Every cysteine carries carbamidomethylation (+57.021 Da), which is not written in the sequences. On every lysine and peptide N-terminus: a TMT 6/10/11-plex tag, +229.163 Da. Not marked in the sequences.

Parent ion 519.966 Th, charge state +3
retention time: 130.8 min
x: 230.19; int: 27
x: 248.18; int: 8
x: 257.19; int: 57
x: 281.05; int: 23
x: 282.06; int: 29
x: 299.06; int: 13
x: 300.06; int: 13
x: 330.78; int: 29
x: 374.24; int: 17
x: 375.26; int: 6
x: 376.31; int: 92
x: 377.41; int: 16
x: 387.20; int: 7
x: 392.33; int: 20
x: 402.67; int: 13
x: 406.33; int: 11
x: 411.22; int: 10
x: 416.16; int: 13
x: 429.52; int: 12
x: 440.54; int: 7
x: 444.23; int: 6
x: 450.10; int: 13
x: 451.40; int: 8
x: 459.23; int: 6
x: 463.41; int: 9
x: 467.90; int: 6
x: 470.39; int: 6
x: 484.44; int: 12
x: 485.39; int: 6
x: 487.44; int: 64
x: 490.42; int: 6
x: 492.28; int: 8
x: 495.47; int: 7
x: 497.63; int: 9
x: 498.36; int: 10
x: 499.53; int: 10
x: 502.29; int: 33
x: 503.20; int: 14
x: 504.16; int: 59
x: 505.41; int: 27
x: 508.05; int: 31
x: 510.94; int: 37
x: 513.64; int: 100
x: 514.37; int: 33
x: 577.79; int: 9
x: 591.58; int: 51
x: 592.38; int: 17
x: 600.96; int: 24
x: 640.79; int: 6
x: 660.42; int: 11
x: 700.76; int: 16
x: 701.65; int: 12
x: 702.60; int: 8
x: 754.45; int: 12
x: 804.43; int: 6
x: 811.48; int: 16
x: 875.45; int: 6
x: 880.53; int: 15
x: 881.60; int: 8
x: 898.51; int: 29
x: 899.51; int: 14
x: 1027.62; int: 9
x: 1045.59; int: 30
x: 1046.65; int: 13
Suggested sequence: TLFYGSFHK
Confidence in the match: near certain
Other candidates: none
Mods: only the fixed ones; Formula: C70[13C]8H114N14[15N]2O17; Calculated monoisotopic mass: 1556.8757 Da; From protein: Collagen alpha-1(XII) chain (Col12a1, Q60847); Taxon: Mus musculus
Explained peaks:
y2²⁺	257.19
y3²⁺	330.78
y4²⁺	374.24
y1	376.31
y1 iso1	377.41
y5²⁺	402.67
b5²⁺	406.33
b2	444.23
b6²⁺	450.10
y6²⁺	484.44
y2-H2O	495.47
b8²⁺ or b3	591.58
y3	660.42
b4	754.45
y5	804.43
b5	811.48
b6-H2O	880.53
b6-H2O iso1	881.60
b6	898.51
b6 iso1	899.51
b7	1045.59
b7 iso1	1046.65

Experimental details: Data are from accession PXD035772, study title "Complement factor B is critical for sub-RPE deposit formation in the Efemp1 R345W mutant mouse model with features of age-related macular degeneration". Sample origin: Mus musculus. The protease used was trypsin. Peptides were fragmented with CID and the spectra were recorded on Orbitrap Fusion Lumos. Fragments were measured at unit resolution, so match them within 0.5 m/z.